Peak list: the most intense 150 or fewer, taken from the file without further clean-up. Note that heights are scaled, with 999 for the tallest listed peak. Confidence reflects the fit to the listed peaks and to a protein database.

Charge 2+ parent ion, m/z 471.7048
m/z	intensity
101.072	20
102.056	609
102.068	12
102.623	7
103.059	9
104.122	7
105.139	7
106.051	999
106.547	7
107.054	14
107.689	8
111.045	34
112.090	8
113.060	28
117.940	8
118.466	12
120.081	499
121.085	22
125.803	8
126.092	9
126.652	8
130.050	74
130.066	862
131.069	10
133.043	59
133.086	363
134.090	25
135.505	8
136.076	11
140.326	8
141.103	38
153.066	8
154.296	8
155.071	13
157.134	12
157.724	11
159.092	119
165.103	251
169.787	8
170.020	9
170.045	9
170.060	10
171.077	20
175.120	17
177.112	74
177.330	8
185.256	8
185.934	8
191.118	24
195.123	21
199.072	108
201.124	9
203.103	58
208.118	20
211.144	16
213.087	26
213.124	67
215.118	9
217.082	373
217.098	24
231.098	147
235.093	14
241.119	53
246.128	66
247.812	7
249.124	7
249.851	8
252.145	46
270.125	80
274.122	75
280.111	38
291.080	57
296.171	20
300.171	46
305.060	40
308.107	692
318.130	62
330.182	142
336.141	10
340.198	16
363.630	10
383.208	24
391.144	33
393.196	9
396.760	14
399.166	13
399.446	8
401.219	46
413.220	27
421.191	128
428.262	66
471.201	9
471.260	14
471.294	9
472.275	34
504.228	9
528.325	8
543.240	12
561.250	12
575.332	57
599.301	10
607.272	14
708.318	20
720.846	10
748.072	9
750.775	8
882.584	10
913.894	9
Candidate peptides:
* FC(+57.02)IWTES, probability 0.95
Mods: carbamidomethylation on C2
Chemical formula: C43H59N9O13S
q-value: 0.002
Species: Mus musculus
Measured neutral mass: 941.395 Da
Termini: one end was not made by the enzyme
Order taken from the database: F1-C2
Peaks accounted for:
102.056  immonium E
103.059  immonium E M+1
106.051  y1+
107.054  y1+ M+1
120.081  immonium F
121.085  immonium F M+1
133.043  immonium C(cam)
159.092  immonium W
203.103  int(TE-CO)
213.087  int(TE-H2O)
217.082  y2-H2O+
231.098  int(TE)
235.093  y2+
246.128  int(C(+57.02)I-CO)
274.122  int(C(+57.02)I)
280.111  a2+
300.171  int(IW)
308.107  b2+
318.130  y3-H2O+
336.141  y3+
383.208  int(IWT-H2O)
393.196  a3+
401.219  int(IWT)
421.191  b3+
561.250  int(C(+57.02)IWT)
607.272  b4+
708.318  b5+

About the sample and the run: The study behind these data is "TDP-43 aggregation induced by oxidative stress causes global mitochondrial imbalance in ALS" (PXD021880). Source species: Mus musculus. Digestion protease: trypsin. Instrument used: Q Exactive HF. Multiply charged fragments may be listed at their singly charged m/z, since the data were charge-deconvoluted.